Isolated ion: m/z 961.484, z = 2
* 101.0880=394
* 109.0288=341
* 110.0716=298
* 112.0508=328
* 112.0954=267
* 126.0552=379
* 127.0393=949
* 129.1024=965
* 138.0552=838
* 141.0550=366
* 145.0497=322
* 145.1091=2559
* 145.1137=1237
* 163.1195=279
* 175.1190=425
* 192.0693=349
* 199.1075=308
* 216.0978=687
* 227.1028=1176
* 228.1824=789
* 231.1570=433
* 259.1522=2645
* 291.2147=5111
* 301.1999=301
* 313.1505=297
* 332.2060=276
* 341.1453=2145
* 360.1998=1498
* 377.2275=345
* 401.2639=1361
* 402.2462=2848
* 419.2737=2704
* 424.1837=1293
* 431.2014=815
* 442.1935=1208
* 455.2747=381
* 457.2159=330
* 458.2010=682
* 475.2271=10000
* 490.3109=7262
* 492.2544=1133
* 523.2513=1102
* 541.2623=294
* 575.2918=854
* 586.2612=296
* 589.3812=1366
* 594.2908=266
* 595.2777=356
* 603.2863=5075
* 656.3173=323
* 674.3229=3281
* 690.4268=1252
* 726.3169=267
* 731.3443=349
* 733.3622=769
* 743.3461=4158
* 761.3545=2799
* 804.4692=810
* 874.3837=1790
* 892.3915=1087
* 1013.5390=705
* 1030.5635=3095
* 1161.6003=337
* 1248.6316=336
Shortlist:
  (itraq4)-NTDQASMPENTVAQK(itraq4) | confident
Formula: C73[13C]6H132N22[15N]2O29S
Theoretical neutral mass: 1920.9455 Da
Intensity explained: 82%
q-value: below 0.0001
Protein match: Myosin-10 (Myh10, Q61879)
Protein's organism: Mus musculus
Neutral mass: 1920.953 Da
Fragment assignments: 145.11 -> whole tag, 199.11 -> int PE-CO, 216.10 -> int NT, 227.10 -> int PE, 231.16 -> a_1, 259.15 -> b_1, 291.21 -> y_1, 332.21 -> a_2, 341.15 -> int PEN, 360.20 -> b_2, 401.26 -> y_2-H2O, 402.25 -> y_2-NH3, 419.27 -> y_2, 442.19 -> int PENT, 457.22 -> b_3-H2O, 458.20 -> b_3-NH3, 475.23 -> b_3, 490.31 -> y_3, 541.26 -> int PENTV, 575.29 -> a_4, 586.26 -> b_4-NH3, 589.38 -> y_4, 603.29 -> b_4, 656.32 -> b_5-H2O, 674.32 -> b_5, 690.43 -> y_5, 733.36 -> a_6, 743.35 -> b_6-H2O, 761.35 -> b_6, 804.47 -> y_6, 874.38 -> b_7-H2O, 892.39 -> b_7, 1013.54 -> y_8-NH3, 1030.56 -> y_8, 1161.60 -> y_9, 1248.63 -> y_10

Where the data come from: The analysed material came from Mus musculus. The study asks how type I interferon (IFN-α) changes protein phosphorylation in the brain. Primary mouse microglia and astrocytes were treated with IFN-α for 0, 5, 15 and 30 min, and cerebella of transgenic GIFN39 mice with brain-targeted IFN-α production were compared with wild-type mice. Conditions were multiplexed with isobaric labels, and peptides were split into phospho-enriched and non-phosphorylated populations with HILIC fractionation. Urea/thiourea lysis, reduction/alkylation, trypsin digestion, 4-plex iTRAQ labelling, phosphopeptide enrichment into single, multi and non-phosphorylated pools, offline HILIC fractionation (10 fractions), DDA on Q Exactive Plus. Conditions of this sample: material: primary astrocytes; extract: singly phosphorylated peptides; fraction: 2. Proteins were subjected to digestion with trypsin.